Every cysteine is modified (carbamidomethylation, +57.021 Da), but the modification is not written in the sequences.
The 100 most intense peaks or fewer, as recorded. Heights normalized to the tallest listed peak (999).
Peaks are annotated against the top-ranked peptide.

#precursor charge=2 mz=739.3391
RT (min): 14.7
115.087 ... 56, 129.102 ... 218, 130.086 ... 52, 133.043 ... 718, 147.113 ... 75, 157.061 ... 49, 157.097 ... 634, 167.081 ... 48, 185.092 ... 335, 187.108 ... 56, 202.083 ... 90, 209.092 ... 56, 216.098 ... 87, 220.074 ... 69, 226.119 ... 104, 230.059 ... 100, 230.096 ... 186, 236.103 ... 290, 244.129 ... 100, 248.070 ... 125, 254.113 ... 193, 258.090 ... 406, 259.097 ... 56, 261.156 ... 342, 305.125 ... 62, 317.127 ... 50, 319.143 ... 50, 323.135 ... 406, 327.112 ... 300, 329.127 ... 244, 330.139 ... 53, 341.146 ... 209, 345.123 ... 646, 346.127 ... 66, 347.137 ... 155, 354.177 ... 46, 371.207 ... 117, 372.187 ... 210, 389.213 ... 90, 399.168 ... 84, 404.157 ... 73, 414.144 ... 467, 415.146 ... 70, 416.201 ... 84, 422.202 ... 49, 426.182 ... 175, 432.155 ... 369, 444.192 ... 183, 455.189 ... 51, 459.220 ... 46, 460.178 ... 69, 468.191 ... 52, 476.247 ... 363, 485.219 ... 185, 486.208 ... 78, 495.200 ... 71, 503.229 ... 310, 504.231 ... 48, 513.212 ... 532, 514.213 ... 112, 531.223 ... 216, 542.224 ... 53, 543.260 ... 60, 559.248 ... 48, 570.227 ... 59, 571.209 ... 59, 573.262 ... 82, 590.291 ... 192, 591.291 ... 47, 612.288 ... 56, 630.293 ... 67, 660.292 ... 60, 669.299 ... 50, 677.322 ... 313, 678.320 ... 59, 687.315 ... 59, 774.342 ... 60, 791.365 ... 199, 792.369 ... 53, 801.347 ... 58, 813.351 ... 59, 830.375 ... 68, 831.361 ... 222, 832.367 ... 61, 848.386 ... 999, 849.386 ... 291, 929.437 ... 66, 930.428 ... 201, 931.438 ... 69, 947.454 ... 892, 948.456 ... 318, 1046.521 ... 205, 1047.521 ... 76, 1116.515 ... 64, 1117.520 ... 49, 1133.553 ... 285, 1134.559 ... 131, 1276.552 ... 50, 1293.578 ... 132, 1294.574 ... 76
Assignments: 147.113 (y1 +K) | 261.156 (y2 +N) | 389.213 (y3 +Q) | 476.247 (y4 +S) | 590.291 (y5 +N) | 677.322 (y6 +S) | 791.365 (y7 +N) | 848.386 (y8 +G) | 947.454 (y9 +V) | 1046.521 (y10 +V) | 1133.553 (y11 +S) | 1293.578 (y12 +C) | 185.092 (b2 +SP) | 345.123 (b3 +C) | 432.155 (b4 +S) | 531.223 (b5 +V) | 630.293 (b6 +V) | 687.315 (b7 +G) | 129.102 (y1-H2O) | 130.086 (y1-NH3) | 244.129 (y2-NH3) | 371.207 (y3-H2O) | 372.187 (y3-NH3) | 459.220 (y4-NH3) | 573.262 (y5-NH3) | 660.292 (y6-NH3) | 774.342 (y7-NH3) | 830.375 (y8-H2O) | 831.361 (y8-NH3) | 929.437 (y9-H2O) | 930.428 (y9-NH3) | 1276.552 (y12-NH3) | 167.081 (b2-H2O) | 327.112 (b3-H2O) | 414.144 (b4-H2O) | 513.212 (b5-H2O) | 669.299 (b7-H2O) | 157.097 (a2) | 317.127 (a3) | 404.157 (a4) | 503.229 (a5) | 187.108 (int. SV) | 202.083 (int. NS) | 216.098 (int. SQ) | 220.074 (int. CS-CO) | 230.059 (int. CS-H2O) | 230.096 (int. PC-CO) | 248.070 (int. CS) | 258.090 (int. PC) | 329.127 (int. CSV-H2O) | 330.139 (int. NSQ) | 347.137 (int. CSV) | 444.192 (int. PCSV) | 543.260 (int. PCSVV) | 133.043 (C(cam) immonium) | 346.127 (b3 isotope) | 415.146 (b4-H2O isotope) | 504.231 (a5 isotope) | 514.213 (b5-H2O isotope) | 591.291 (y5 isotope) | 678.320 (y6 isotope) | 792.369 (y7 isotope) | 832.367 (y8-NH3 isotope) | 849.386 (y8 isotope) | 931.438 (y9-NH3 isotope) | 948.456 (y9 isotope) | 1047.521 (y10 isotope) | 1134.559 (y11 isotope) | 1294.574 (y12 isotope)
Best candidate: SPCSVVGNSNSQNK (near certain)
Mods: only the fixed ones; Formula: C57H96N20O24S; Explained intensity: 82%; Observed mass: 1476.664 Da; Residues the ladder does not order: S1-P2

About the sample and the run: Sample details: run type: standard. MS/MS fragmentation: HCD. The peptides are synthetic standards.